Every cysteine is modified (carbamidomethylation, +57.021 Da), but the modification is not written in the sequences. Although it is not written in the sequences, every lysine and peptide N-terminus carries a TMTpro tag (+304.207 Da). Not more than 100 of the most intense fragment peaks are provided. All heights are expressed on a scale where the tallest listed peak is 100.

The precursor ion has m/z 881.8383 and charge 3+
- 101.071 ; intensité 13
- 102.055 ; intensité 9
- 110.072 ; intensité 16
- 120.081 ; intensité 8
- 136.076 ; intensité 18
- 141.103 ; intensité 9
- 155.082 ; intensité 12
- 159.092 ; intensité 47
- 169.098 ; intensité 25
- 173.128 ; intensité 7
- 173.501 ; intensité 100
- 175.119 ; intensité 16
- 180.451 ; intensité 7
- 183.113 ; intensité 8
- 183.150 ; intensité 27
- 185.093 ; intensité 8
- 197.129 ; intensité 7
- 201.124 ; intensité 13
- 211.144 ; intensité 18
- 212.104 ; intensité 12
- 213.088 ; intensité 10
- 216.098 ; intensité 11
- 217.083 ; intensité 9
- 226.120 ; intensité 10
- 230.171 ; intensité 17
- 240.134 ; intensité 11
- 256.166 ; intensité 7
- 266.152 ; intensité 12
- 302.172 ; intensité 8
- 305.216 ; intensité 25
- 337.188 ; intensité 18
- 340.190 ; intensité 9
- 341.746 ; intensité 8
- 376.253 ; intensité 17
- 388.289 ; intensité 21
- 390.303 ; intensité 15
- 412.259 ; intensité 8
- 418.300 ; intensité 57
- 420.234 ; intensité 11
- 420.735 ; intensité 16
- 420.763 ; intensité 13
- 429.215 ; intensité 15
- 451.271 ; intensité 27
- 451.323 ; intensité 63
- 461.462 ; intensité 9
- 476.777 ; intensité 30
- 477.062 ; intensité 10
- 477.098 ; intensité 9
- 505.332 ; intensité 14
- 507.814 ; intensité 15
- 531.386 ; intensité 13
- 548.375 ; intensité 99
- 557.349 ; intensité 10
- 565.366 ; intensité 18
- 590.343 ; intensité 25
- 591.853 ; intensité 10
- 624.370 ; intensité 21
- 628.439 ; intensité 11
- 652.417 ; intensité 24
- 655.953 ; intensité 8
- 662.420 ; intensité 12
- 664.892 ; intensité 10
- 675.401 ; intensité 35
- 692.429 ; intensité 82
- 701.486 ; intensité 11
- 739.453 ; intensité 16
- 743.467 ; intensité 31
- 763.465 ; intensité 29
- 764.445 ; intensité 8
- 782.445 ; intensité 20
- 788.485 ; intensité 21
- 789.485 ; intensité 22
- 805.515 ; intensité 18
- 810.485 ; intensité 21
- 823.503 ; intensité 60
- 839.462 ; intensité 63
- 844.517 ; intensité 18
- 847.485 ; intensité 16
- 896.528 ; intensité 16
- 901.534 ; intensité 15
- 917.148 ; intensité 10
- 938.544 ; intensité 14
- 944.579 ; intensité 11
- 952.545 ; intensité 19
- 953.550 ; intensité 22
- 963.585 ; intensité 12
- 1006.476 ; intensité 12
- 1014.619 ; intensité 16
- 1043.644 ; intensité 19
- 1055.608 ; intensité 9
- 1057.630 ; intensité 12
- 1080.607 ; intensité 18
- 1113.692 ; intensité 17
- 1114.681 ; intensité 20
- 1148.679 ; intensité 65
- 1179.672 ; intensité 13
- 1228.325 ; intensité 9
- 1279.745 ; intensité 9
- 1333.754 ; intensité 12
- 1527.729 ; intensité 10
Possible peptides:
1. SIPLEGLVQSELMHLPSGK: probable, 90%
Modifications: only the fixed ones
Molecular formula: C106[13C]14H201N25[15N]4O34S
Cleavages seen: 8 of 18
Fragment ions: 451.323 is y1 | 692.429 is y4 | 805.515 is y5 | 505.332 is b2 | 844.517 is b5 | 901.534 is b6 | 1014.619 is b7 | 1113.692 is b8 | 675.401 is y4-NH3 | 788.485 is y5-NH3 | 1055.608 is y7-H2O | 101.071 is immonium Q | 102.055 is immonium E | 110.072 is immonium H | 305.216 is whole tag

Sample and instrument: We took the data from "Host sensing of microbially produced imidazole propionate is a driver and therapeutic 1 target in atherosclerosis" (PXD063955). Sample organism: Mus musculus. Protein cleavage by trypsin. The instrument was Orbitrap Fusion, and the fragmentation method was HCD.